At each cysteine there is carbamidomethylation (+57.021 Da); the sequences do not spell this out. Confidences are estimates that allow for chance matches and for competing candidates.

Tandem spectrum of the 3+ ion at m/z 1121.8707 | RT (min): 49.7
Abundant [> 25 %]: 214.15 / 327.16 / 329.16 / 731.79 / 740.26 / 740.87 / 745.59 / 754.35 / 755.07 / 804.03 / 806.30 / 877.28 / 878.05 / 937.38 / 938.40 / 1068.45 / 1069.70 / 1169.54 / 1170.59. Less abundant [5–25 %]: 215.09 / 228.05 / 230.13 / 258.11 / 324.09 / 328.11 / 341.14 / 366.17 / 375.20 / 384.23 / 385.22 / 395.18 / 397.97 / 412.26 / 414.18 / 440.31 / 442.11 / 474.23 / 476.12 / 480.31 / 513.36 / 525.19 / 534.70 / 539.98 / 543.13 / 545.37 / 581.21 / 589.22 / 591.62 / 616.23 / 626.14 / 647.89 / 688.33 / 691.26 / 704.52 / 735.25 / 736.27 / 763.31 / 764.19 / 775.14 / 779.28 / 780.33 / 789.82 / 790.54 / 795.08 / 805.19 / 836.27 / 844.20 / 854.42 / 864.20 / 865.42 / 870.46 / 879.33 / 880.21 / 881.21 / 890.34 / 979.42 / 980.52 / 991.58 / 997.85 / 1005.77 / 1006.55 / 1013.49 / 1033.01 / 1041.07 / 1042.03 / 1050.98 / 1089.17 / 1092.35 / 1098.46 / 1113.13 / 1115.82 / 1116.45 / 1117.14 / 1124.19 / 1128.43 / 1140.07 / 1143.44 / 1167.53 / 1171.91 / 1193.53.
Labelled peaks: 214.15 -> b2, 327.16 -> b3, 375.20 -> y3, 412.26 -> a4, 440.31 -> b4, 474.23 -> y4, 480.31 -> b5-NH3, 534.70 -> y10 2+, 545.37 -> y5, 616.23 -> y6, 754.35 -> b14 2+, 763.31 -> b7, 764.19 -> b7 isotope, 779.28 -> y7, 804.03 -> b15 2+, 806.30 -> y15 2+, 877.28 -> b16 2+, 879.33 -> y16 2+, 937.38 -> y9, 938.40 -> y9 isotope, 979.42 -> b9, 980.52 -> b9 isotope, 1068.45 -> y10, 1098.46 -> b20 2+, 1169.54 -> y11, 1170.59 -> y11 isotope
ID: VNLIGEHTDYNGGHVFPCALTMGTYAAVAER
Chance of being right: 0.99
Other contenders: none
Chemical formula: C147H223N41O46S2; Calculated monoisotopic mass: 3362.5812 Da; Precursor error: +2.7 ppm; Backbone bonds with an ion: 16 of 30; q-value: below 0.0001; Protein's organism: Bacillus subtilis; Neutral mass: 3362.590 Da

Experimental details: The sample originates from Bacillus subtilis subsp. subtilis NCIB 3610 = ATCC 6051 = DSM 10. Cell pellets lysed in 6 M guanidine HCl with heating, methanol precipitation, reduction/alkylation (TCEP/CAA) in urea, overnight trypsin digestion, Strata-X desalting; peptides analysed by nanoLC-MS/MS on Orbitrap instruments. The sample: strain: NCIB 3610; material: pellicle biofilm cells; time: 32 h. Digestion protease: trypsin. The data were collected using HCD fragmentation. MS2 resolution: low (0.5 m/z tolerance).